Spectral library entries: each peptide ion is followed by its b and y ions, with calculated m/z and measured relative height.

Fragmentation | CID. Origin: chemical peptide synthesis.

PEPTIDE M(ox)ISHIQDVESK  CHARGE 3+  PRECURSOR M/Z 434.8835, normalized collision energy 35
234.145 [31] = y2
261.127 [6] = b2
363.187 [17] = y3
409.716 [14] = y7++
421.197 [6] = b7++
462.256 [9] = y4
470.731 [9] = b8++
478.246 [6] = y8++
485.218 [6] = b4
521.762 [100] = y9++
535.253 [11] = b9++
577.283 [11] = y5
578.304 [14] = y10++
578.769 [9] = b10++
705.341 [6] = y6
940.456 [3] = b8

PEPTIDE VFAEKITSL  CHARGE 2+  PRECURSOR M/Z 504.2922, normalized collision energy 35
219.134 [41] = y2
247.144 [35] = b2
318.181 [7] = b3
320.182 [3] = y3
381.224 [2] = y7++
433.266 [2] = y4
438.745 [13] = b8++
447.224 [7] = b4
454.758 [8] = y8++
561.361 [7] = y5
575.319 [2] = b5
688.403 [5] = b6
690.403 [18] = y6
761.440 [100] = y7
789.451 [12] = b7
876.483 [6] = b8
908.509 [5] = y8

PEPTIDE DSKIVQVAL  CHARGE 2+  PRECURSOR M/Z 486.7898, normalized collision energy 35
203.139 [13] = y2
302.207 [7] = y3
331.161 [3] = b3
385.724 [21] = b7++
421.243 [100] = b8++
430.266 [26] = y4
444.245 [4] = b4
529.334 [4] = y5
543.314 [25] = b5
642.419 [2] = y6
671.372 [15] = b6
770.513 [34] = y7
841.478 [27] = b8

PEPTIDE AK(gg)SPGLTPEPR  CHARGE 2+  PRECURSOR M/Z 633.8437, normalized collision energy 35
272.172 [17] = y2
314.182 [33] = b2
401.214 [50] = y3
477.256 [4] = y9++
498.267 [38] = y4
546.788 [1] = b10++
555.289 [3] = b5
598.325 [4] = y10++
599.315 [44] = y5
668.373 [25] = b6
712.399 [3] = y6
769.420 [28] = y7
866.473 [100] = y8
953.505 [75] = y9
995.516 [15] = b9

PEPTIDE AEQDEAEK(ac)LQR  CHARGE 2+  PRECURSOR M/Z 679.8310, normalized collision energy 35
201.087 [4] = b2
303.178 [53] = y2
329.146 [11] = b3
416.262 [82] = y3
444.173 [16] = b4
515.762 [4] = y8++
528.746 [2] = b9++
573.215 [36] = b5
579.791 [100] = y9++
586.367 [79] = y4
644.252 [41] = b6
715.410 [80] = y5
773.295 [33] = b7
786.447 [87] = y6
915.489 [31] = y7
943.400 [57] = b8
1030.516 [50] = y8
1056.484 [62] = b9
1158.575 [9] = y9
1184.543 [49] = b10

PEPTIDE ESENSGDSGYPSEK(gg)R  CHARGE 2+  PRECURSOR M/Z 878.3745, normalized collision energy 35
417.257 [6] = y2
546.299 [3] = y3
547.199 [1] = b5
633.331 [3] = y4
648.794 [1] = y11++
705.816 [5] = y12++
719.248 [5] = b7
730.384 [100] = y5
770.337 [4] = y13++
806.280 [2] = b8
813.853 [2] = y14++
863.301 [2] = b9
893.448 [7] = y6
950.469 [11] = y7
1026.365 [12] = b10
1037.501 [17] = y8
1152.528 [3] = y9
1209.549 [7] = y10
1210.449 [3] = b12
1296.582 [3] = y11
1339.492 [2] = b13
1410.624 [1] = y12
1581.630 [1] = b14